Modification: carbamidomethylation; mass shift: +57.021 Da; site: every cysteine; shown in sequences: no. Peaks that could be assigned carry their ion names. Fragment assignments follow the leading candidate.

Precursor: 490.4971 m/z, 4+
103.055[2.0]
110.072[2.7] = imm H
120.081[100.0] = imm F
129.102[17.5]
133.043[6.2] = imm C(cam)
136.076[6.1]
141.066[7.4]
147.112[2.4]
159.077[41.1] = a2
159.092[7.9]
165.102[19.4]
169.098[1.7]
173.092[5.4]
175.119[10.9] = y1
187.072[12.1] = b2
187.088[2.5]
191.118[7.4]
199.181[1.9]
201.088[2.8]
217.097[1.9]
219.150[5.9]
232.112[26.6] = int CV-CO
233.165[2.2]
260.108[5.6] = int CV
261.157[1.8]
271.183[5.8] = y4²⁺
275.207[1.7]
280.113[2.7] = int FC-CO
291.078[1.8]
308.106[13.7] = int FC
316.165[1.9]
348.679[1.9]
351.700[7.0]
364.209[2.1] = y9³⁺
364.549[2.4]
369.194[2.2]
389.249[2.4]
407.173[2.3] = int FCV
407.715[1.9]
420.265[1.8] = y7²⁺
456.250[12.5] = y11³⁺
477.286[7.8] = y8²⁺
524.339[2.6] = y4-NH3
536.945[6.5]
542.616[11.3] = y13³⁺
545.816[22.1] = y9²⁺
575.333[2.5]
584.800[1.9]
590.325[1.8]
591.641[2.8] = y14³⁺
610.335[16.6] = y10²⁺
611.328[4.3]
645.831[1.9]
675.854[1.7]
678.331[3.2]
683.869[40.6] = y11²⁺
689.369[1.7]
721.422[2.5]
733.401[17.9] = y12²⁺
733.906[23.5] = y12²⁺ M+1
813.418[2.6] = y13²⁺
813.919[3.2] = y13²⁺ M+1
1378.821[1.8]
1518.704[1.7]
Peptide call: DAFCVFEHNQGLPLRR (almost certain)
Molecular formula: C86H131N27O24S | Monoisotopic mass: 1957.9581 Da | Explained intensity: 72% | Bond coverage: 10 of 15 | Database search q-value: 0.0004 | Measured neutral mass: 1957.959 Da | Residues the ladder does not order: D1-A2, Q10-L12, P13-R15

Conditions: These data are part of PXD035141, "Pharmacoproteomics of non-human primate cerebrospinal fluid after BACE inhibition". The sample was taken from Macaca mulatta. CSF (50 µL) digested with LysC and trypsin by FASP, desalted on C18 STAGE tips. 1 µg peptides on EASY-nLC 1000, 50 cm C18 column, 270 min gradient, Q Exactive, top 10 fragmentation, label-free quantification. Sample details: material: cerebrospinal fluid. The peptides result from digestion with trypsin. Run on Q Exactive, fragmented with HCD.